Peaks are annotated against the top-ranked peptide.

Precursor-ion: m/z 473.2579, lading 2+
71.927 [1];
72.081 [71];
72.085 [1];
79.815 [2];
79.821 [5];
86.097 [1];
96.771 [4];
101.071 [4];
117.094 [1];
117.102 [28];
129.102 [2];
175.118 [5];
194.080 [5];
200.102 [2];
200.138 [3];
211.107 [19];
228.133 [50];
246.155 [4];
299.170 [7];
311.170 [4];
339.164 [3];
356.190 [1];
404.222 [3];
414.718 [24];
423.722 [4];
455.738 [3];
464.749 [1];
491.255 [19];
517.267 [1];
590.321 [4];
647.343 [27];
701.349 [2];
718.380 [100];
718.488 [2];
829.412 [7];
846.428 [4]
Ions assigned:
* 175.118 = y1 +R
* 404.222 = y3 +TQ
* 491.255 = y4 +S
* 590.321 = y5 +V
* 647.343 = y6 +G
* 718.380 = y7 +A
* 423.722 = y8++ +Q
* 228.133 = b2 +VQ
* 299.170 = b3 +A
* 356.190 = b4 +G
* 701.349 = y7-NH3
* 829.412 = y8-NH3
* 414.718 = y8-H2O++
* 211.107 = b2-NH3
* 339.164 = b4-NH3
* 200.138 = a2
* 200.102 = int QA
* 72.081 = Imm-V
* 101.071 = Imm-Q
Interpretation: VQAGVSTQR, 99%
Mods: none | Error: -2.8 ppm | Bond coverage: 7 of 8 | Precursor neutral mass: 944.501 Da | Residues the ladder does not order: T7-Q8

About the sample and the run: Sample conditions: organism: Synechococcus; treatment: cyanophage infection. Proteins were cut into peptides with trypsin. The instrument was Q Exactive, and the fragmentation method was HCD.